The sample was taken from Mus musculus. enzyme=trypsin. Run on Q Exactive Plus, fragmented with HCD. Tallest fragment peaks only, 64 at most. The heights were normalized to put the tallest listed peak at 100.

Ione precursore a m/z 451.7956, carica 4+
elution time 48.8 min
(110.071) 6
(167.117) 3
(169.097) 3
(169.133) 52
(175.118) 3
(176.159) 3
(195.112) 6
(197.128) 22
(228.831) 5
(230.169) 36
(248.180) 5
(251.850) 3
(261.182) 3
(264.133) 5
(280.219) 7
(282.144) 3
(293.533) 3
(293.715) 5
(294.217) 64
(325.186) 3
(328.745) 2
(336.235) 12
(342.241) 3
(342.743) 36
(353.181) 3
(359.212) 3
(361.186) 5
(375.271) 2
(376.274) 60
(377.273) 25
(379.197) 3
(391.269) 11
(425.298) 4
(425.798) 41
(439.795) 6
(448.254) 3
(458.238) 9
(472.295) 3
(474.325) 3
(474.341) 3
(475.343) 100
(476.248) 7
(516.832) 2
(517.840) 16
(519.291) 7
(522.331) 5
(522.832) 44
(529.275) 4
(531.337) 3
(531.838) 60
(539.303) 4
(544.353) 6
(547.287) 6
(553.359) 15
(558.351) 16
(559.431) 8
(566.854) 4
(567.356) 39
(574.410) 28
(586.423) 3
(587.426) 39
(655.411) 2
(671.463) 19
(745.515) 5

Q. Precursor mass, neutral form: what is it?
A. Result 1803.153 Da; calc: (m/z − 1.00728) × 4.

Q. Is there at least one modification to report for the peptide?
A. Yep: a TMT 6/10/11-plex tag on the N-terminus, a TMT 6/10/11-plex tag on K1 and a TMT 6/10/11-plex tag on K11.

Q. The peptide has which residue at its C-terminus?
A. Lysine, i.e. K.

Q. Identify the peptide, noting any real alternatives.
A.
* (+229.16)-K(+229.16)PPPPSAPVVK(+229.16) [confident]

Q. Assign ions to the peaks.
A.
ion	m/z
y2	475.34
b1++	294.22
y1	376.27
b6++	531.84
int PV-CO	169.13
b6-H2O++	522.83
b7++	567.36
b1	587.43
b2++	342.74
tag ion	230.17
y3	574.41
int PV	197.13
y4	671.46
b7-H2O++	558.35
y4++	336.24
b3++	391.27
a1	559.43
int PPPPS	476.25
int PP	195.11
int PPPPSA	547.29
b4++	439.80
int PPS-H2O	264.13
int PPS	282.14
int PP-CO	167.12
int AP	169.10
int PPPS	379.20
int PPSA	353.18

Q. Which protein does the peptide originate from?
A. SH3 domain-containing kinase-binding protein 1 (Sh3kbp1, Q8R550), residues 383 to 393.

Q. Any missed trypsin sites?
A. No, none.